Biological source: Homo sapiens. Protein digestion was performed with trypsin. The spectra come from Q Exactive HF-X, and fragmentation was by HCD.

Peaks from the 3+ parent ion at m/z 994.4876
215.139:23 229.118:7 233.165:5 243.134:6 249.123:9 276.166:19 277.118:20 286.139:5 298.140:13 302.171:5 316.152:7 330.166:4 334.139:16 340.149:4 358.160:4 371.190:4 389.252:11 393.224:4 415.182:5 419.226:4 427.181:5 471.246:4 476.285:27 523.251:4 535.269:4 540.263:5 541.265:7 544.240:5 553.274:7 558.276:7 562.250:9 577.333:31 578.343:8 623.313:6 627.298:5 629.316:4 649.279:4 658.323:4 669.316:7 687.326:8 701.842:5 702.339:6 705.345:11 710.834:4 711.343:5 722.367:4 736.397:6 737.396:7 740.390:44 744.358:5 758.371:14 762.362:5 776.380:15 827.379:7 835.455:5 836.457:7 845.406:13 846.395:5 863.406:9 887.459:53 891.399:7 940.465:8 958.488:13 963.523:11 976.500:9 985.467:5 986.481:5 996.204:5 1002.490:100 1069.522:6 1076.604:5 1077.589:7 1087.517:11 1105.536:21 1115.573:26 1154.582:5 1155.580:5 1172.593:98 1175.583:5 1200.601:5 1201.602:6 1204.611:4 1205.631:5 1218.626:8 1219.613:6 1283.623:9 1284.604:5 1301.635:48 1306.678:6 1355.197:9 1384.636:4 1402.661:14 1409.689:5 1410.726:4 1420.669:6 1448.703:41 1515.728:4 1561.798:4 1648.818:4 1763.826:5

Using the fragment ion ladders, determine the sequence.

The precursor sits at m/z 994.4876 with charge 3+, so the neutral mass is 2980.441 Da.

y series, read from the C-terminus, starting from water plus a proton (19.018):
y2 276.166: +257.148 = a gap (could be E + K, or R + T, in either order)
y3 389.252: +113.086 = L/I
y4 476.285: +87.033 = S
y5 577.333: +101.048 = T
y6 740.390: +163.057 = Y
y7 887.459: +147.069 = F
y8 1002.490: +115.031 = D
y9 1115.573: +113.083 = L/I
y10 1172.593: +57.020 = G
y11 1301.635: +129.042 = E
y12 1448.703: +147.068 = F
y13 1561.798: +113.095 = L/I
y14 1648.818: +87.020 = S
y15 1763.826: +115.008 = D
Whole peptide (MH+) minus the last y ion: 1217.62 = a gap (residues unknown)

b series | from N-terminus | start H+ (1.007):
b2 215.139: +214.132 = a gap (could be L/I + T, in either order)
b3 302.171: +87.032 = S
b? 705.345: +403.174 = a gap (residues unknown)
b? 776.380: +71.035 = A
b? 863.406: +87.026 = S
b? 976.500: +113.094 = L/I
b? 1105.536: +129.036 = E
b? 1218.626: +113.090 = L/I
b? 1420.669: +202.043 = a gap (could be D + S, in either order)

These singly charged ions give only part of the sequence: [214.132]S[403.174]ASLELDSLFEGLDFYTSL[257.148]. L = Leu or Ile.

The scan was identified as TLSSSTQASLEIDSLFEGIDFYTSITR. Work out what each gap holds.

214.132: TL, 214.132 by calculation
403.174: SSTQ, 403.170 by calculation
257.148: TR, 257.149 by calculation
Peptide mass: 2980.455 Da (calculated).

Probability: 0.99
Ions assigned:
| m/z | ion |
|---|---|
| 215.139 | b2 |
| 229.118 | internal-ID |
| 243.134 | internal-LE |
| 249.123 | internal-FE-CO |
| 276.166 | y2 |
| 277.118 | internal-FE |
| 286.139 | internal-GID |
| 298.140 | internal-IDS-H2O |
| 302.171 | b3 |
| 316.152 | internal-IDS |
| 330.166 | internal-SLE |
| 334.139 | internal-FEG |
| 340.149 | internal-EID-H2O |
| 358.160 | internal-EID |
| 371.190 | b4-H2O |
| 389.252 | y3 |
| 415.182 | internal-EGID |
| 471.246 | internal-LEID |
| 476.285 | y4 |
| 577.333 | y5 |
| 687.326 | b7-H2O |
| 705.345 | b7 |
| 740.390 | y6 |
| 758.371 | b8-H2O |
| 776.380 | b8 |
| 845.406 | b9-H2O |
| 846.395 | b9-NH3 |
| 863.406 | b9 |
| 887.459 | y7 |
| 958.488 | b10-H2O |
| 976.500 | b10 |
| 985.467 | y8-NH3 |
| 1002.490 | y8 |
| 1087.517 | b11-H2O |
| 1105.536 | b11 |
| 1115.573 | y9 |
| 1154.582 | y10-H2O |
| 1155.580 | y10-NH3 |
| 1172.593 | y10 |
| 1200.601 | b12-H2O |
| 1201.602 | b12-NH3 |
| 1218.626 | b12 |
| 1283.623 | y11-H2O |
| 1284.604 | y11-NH3 |
| 1301.635 | y11 |
| 1402.661 | b14-H2O |
| 1420.669 | b14 |
| 1448.703 | y12 |
| 1515.728 | b15-H2O |
| 1561.798 | y13 |
| 1648.818 | y14 |
| 1763.826 | y15 |